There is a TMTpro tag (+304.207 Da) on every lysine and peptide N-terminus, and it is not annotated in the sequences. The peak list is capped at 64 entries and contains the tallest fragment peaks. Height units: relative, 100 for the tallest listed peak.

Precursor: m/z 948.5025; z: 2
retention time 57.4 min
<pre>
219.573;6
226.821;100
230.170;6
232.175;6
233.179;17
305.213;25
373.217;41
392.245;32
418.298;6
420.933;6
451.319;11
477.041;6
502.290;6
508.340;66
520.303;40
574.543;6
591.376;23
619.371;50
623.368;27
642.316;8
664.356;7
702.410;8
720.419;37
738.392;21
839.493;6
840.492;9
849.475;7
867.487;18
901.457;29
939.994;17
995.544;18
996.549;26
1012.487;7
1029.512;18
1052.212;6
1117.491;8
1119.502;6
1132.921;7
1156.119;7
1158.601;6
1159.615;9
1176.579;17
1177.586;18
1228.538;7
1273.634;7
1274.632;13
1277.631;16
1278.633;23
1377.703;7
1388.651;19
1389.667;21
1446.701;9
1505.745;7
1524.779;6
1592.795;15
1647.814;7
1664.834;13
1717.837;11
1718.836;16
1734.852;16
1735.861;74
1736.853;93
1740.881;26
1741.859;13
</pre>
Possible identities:
* SQVTFQYDDGK [almost certain, 99%]
PTMs: only the fixed ones | Formula: C72[13C]14H132N16[15N]4O27 | Explained intensity: 47% | Bond coverage: 10 of 10 | Precursor neutral mass: 1894.990 Da
What each peak is:
508.34 y2
619.37 b3
520.30 b2
720.42 b4
392.25 b1
901.46 y5
623.37 y3
305.21 intact tag
1278.63 y8 iso1
591.38 a3
738.39 y4
1388.65 b9
1177.59 y7 iso1
1029.51 y6
867.49 b5
995.54 b6
1176.58 y7
939.99 precursor-NH3^2+
1277.63 y8
451.32 y1
702.41 b4-H2O
849.48 b5-H2O
1273.63 b8
1012.49 y6-NH3
839.49 a5
1158.60 b7
502.29 b2-H2O

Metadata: Proteins were subjected to digestion with trypsin. The instrument used was Orbitrap Fusion Lumos.